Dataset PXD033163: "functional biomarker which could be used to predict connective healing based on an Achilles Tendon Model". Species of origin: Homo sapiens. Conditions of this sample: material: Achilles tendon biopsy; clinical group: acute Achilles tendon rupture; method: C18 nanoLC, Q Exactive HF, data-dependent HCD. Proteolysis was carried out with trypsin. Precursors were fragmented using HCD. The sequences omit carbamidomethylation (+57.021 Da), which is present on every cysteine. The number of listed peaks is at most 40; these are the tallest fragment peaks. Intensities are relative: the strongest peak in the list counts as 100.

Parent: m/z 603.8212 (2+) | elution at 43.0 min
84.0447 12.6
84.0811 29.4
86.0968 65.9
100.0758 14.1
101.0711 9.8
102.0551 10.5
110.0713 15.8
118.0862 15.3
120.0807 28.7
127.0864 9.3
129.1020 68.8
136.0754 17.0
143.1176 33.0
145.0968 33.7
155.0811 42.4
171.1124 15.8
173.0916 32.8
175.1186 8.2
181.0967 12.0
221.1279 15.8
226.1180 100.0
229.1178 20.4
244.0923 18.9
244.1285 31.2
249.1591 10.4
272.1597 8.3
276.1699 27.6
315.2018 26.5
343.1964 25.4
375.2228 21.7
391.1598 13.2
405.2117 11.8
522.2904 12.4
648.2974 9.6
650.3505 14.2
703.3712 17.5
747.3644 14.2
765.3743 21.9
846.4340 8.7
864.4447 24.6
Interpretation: ATAVVDGAFKEV
Confidence in the match: 99%
Modified residues: none | Theoretical neutral mass: 1205.6292 Da | Precursor error: -1.1 ppm | From protein: Peroxiredoxin-2 (PRDX2, P32119) | Protein positions: 17-28 | Taxon: Homo sapiens | Precursor neutral mass: 1205.628 Da | Residues the ladder does not order: A1-T2, G7-A8, K10-E11
Assigned peaks:
84.0447: Imm-E-H2O
84.0811: Imm-K-NH3
100.0758: y1-H2O
102.0551: Imm-E
118.0862: y1
120.0807: Imm-F
143.1176: AV-CO internal
145.0968: a2
155.0811: b2-H2O
171.1124: AV internal
173.0916: b2
226.1180: b3-H2O
229.1178: y2-H2O
244.0923: DGA internal
244.1285: b3
272.1597: TAV internal
276.1699: FK internal
315.2018: a4
343.1964: b4
375.2228: y3
391.1598: DGAF internal
405.2117: FKE internal
522.2904: y4
650.3505: y6
747.3644: y7-H2O
765.3743: y7
846.4340: y8-H2O
864.4447: y8